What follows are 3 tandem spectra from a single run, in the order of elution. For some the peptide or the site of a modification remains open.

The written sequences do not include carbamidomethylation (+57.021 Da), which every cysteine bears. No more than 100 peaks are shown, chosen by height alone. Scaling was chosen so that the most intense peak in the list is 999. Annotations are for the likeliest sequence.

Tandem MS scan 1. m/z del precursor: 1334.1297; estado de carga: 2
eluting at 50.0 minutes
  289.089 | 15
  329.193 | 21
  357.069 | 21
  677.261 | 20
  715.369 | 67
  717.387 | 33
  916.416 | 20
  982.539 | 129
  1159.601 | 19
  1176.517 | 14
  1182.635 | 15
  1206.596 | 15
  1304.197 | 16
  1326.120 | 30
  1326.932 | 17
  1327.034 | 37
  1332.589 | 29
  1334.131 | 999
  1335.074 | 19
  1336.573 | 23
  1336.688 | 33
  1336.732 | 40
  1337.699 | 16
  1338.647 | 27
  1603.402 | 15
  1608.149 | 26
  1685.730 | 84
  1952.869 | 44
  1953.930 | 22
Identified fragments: y7 (715.369); y10 (982.539); y12 (1182.635); b15 (1685.730); b18 (1952.869)
Possible identities:
#1 EGTYENTEGFTQQTVPAVPTVGDAR, 0.60

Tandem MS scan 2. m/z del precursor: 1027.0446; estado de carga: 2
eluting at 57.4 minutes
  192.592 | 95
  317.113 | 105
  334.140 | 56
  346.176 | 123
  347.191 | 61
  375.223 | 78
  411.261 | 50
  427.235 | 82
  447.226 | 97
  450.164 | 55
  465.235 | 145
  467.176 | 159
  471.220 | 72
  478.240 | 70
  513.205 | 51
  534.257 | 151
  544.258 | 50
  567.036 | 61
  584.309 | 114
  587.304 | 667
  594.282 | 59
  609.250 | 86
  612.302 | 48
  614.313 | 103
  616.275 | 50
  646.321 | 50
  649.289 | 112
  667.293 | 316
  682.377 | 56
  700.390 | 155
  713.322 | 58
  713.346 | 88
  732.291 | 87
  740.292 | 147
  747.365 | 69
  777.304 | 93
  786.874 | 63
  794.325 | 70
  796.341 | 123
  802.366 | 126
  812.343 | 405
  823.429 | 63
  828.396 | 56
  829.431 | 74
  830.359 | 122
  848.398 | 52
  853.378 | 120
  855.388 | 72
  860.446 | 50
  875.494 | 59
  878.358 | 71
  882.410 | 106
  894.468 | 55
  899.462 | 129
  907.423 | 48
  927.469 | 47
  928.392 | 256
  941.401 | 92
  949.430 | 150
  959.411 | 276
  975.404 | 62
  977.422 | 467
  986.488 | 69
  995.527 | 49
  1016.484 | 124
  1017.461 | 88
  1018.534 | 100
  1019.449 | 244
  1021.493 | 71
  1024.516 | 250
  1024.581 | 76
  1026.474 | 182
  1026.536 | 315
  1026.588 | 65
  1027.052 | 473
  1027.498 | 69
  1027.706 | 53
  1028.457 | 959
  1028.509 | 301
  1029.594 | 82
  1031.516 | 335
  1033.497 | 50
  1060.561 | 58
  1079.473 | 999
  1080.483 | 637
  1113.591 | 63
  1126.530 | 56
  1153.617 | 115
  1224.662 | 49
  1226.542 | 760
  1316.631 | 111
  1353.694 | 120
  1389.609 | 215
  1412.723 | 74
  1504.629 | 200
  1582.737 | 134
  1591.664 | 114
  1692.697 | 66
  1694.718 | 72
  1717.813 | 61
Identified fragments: y3 (375.223); y5 (587.304); y6 (700.390); y7 (829.431); y10 (1113.591); b5 (584.309); b11 (1153.617); b12 (1224.662); b13 (1353.694); y6-H2O (682.377); b8-H2O (823.429); p-NH3++ (1018.534); p++ (1027.052)
Possible identities:
#1 LINENGSIVNVAEIPDDLK, 0.90

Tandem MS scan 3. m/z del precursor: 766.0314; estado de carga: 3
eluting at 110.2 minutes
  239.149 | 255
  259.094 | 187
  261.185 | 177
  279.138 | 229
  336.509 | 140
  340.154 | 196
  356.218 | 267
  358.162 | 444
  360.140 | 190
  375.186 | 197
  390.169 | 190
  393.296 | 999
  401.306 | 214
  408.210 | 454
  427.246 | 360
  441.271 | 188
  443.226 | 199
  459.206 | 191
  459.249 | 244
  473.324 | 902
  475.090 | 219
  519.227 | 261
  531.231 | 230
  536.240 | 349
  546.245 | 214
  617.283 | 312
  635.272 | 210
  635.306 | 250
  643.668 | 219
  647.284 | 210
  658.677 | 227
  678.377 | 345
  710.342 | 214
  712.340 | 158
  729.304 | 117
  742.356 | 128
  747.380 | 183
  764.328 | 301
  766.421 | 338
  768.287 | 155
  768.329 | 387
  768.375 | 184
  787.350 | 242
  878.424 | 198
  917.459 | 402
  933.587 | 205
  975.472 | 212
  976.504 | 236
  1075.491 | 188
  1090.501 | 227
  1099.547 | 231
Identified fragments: y2 (279.138); y4 (536.240); y5 (635.306); b3 (358.162); b8 (975.472); b9 (1090.501); y3-H2O (390.169); b3-H2O (340.154)
Possible identities:
#1 EVEFEDLIDVTEEIVQELM(ox), 0.90

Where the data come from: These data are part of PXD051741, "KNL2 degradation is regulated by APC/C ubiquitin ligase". Taxonomy: Arabidopsis thaliana. Sample details: extract: IgG bead affinity purification, in-gel tryptic digest. Protein digestion was performed with trypsin. Measurements were performed with maXis as the instrument.